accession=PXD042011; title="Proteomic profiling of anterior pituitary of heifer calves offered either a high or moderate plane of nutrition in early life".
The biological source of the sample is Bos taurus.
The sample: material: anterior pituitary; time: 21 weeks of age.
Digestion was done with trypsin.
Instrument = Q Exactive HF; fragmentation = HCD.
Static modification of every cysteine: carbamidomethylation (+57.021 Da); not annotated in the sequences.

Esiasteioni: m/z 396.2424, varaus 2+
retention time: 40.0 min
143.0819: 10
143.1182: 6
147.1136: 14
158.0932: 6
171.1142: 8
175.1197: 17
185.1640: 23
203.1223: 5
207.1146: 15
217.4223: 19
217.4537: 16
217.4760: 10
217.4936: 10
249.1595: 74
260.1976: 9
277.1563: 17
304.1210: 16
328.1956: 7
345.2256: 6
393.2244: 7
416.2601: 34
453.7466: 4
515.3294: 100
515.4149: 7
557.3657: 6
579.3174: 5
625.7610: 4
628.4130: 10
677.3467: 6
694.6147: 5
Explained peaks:
y1 +R: 175.1197
y3 +LG: 345.2256
y4 +A: 416.2601
y5 +V: 515.3294
y6 +L: 628.4130
b2 +YL: 277.1563
y1-NH3: 158.0932
y3-NH3: 328.1956
a2: 249.1595
int VA-CO: 143.1182
int VA: 171.1142
Ranked matches:
* YLVALGR | 99%
Mods: none; Chemical formula: C37H62N10O9; Precursor mass error: +0.2 ppm; Explained intensity: 60%; Bonds covered: 5 of 6; Precursor neutral mass: 790.470 Da; Order taken from the database: L5-G6